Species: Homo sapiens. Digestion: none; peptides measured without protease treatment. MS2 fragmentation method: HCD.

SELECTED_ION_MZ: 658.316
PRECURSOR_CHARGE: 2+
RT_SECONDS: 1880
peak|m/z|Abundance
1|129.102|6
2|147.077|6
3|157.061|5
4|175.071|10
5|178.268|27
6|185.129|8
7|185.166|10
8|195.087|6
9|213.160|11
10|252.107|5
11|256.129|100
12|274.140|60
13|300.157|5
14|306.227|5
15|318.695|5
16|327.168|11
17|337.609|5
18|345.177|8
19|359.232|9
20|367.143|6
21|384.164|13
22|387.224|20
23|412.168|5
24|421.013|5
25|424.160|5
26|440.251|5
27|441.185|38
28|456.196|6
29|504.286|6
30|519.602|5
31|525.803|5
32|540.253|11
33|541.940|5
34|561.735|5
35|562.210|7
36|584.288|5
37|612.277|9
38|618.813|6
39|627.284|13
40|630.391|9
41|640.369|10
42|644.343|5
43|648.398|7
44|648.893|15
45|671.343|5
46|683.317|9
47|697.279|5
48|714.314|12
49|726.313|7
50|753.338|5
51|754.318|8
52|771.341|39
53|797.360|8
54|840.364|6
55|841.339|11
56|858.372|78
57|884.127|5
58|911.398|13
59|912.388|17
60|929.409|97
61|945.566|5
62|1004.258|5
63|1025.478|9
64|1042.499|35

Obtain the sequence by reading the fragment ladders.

The precursor at m/z 658.316 with charge 2+ has a neutral mass of 1314.617 Da.

y series from the C-terminal end, starting value H2O + H+ (19.018):
y 384.164: +365.146 = residues left unassigned
y 441.185: +57.021 = G
y 540.253: +99.068 = V
y 627.284: +87.031 = S
y 714.314: +87.030 = S
y 771.341: +57.027 = G
y 858.372: +87.031 = S
y 929.409: +71.037 = A
y 1042.499: +113.090 = L/I
Subtracting the last y ion from MH+: 273.13 = a gap, perhaps S + W

Stepping through the b ions from the N-terminus, beginning from a proton (1.007):
b2 175.071: +174.064 = a gap, perhaps A + C, or S + S
b3 274.140: +99.069 = V
b4 387.224: +113.084 = L/I

Putting the steps together: (174.064 Da)VLASGSSVG(365.146 Da). This is not a full sequence. L = Leu or Ile.

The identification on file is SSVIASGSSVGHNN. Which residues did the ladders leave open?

The gap of 174.064 is SS, calculated 174.064.
The gap of 365.146 is HNN, calculated 365.145.
The whole peptide comes to 1314.616 Da, against 1314.617 measured.

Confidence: 0.99
Fragment annotation: 384.16 y3 | 441.19 y4 | 540.25 y5 | 627.28 y6 | 714.31 y7 | 771.34 y8 | 858.37 y9 | 929.41 y10 | 1042.50 y11 | 175.07 b2 | 274.14 b3 | 387.22 b4 | 424.16 y4-NH3 | 753.34 y8-H2O | 754.32 y8-NH3 | 840.36 y9-H2O | 841.34 y9-NH3 | 911.40 y10-H2O | 912.39 y10-NH3 | 456.20 y10-H2O^2 | 1025.48 y11-NH3 | 157.06 b2-H2O | 256.13 b3-H2O | 440.25 b5-H2O | 671.34 b8-H2O | 147.08 a2 | 359.23 a4 | 185.13 IA internal | 185.17 VI-CO internal | 195.09 GH internal | 213.16 VI internal | 252.11 HN internal